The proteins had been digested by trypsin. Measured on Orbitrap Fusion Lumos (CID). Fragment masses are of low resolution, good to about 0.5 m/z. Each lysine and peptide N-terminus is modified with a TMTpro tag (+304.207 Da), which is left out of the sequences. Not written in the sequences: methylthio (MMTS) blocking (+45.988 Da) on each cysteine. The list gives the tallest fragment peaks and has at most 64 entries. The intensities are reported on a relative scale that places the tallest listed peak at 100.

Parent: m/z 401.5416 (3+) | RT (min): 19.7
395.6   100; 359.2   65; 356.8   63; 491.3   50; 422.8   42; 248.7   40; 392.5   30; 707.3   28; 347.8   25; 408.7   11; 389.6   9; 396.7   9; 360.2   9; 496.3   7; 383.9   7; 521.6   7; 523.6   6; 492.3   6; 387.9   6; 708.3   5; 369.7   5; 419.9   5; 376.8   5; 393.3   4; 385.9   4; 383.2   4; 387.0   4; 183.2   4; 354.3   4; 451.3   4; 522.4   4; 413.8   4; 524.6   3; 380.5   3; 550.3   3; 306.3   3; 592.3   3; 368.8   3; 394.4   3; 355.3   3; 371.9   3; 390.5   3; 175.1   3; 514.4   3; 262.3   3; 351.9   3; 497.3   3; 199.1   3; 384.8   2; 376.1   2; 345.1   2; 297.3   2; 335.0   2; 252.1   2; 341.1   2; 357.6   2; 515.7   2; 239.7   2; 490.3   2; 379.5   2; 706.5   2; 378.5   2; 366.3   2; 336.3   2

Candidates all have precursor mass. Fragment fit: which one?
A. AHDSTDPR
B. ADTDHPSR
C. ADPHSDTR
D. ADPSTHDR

B
The b and y ion matches total 6 for A, 14 for B, 7 for C and 6 for D.

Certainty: very strong
Ion assignments:
- 395.6: parent-H2O(3+)
- 359.2: y3
- 356.8: y6(2+)
- 491.3: b2
- 422.8: b5(2+)
- 248.7: y4(2+)
- 707.3: b4
- 347.8: y6-H2O(2+)
- 360.2: y3 isotope
- 496.3: y4
- 492.3: b2 isotope
- 708.3: b4 isotope
- 592.3: b3
- 175.1: y1
- 262.3: y2
- 497.3: y4 isotope